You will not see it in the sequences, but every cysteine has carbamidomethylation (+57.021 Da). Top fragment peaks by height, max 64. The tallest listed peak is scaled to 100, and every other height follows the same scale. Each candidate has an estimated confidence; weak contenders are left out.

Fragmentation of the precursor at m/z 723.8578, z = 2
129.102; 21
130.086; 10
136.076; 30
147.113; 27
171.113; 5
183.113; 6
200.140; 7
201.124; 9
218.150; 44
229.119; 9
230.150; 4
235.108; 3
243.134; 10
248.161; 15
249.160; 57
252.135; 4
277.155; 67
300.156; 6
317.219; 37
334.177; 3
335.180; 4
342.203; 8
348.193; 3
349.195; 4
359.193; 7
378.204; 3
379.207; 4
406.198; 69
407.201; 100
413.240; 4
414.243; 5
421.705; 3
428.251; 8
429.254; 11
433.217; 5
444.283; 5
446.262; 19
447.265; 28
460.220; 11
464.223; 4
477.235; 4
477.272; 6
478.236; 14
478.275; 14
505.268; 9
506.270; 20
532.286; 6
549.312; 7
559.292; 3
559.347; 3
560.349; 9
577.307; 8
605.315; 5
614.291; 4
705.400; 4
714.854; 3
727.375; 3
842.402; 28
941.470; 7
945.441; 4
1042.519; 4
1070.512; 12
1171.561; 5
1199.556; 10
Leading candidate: ARQEELDVEETK (possible); else ARQEEIDVEETK (possible)
Mass alone cannot separate the I and L versions.
Peak annotations for the leading candidate:
| m/z | ion |
|---|---|
| 129.102 | y1-18 |
| 130.086 | y1-17 |
| 147.113 | y1 |
| 230.150 | y2-18 |
| 248.161 | y2 |
| 359.193 | y3-18 |
| 421.705 | b7^2 |
| 605.315 | y5 |
| 614.291 | b5 |
| 714.854 | p-18^2 |
| 727.375 | b6 |
| 842.402 | b7 |
| 941.470 | b8 |
| 945.441 | y8-17 |
| 1042.519 | a9 |
| 1070.512 | b9 |
| 1171.561 | a10 |
| 1199.556 | b10 |

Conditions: The sample under study is from Fusobacterium nucleatum subsp. nucleatum ATCC 23726. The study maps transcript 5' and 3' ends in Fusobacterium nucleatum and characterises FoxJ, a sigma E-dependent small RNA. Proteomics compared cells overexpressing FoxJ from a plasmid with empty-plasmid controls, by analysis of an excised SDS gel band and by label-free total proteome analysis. Sample details: strain: ATCC 23726; material: cells; genome: NZ_CP028109.1. Protease used: trypsin. Mass spectrometer Orbitrap Fusion, fragmentation HCD.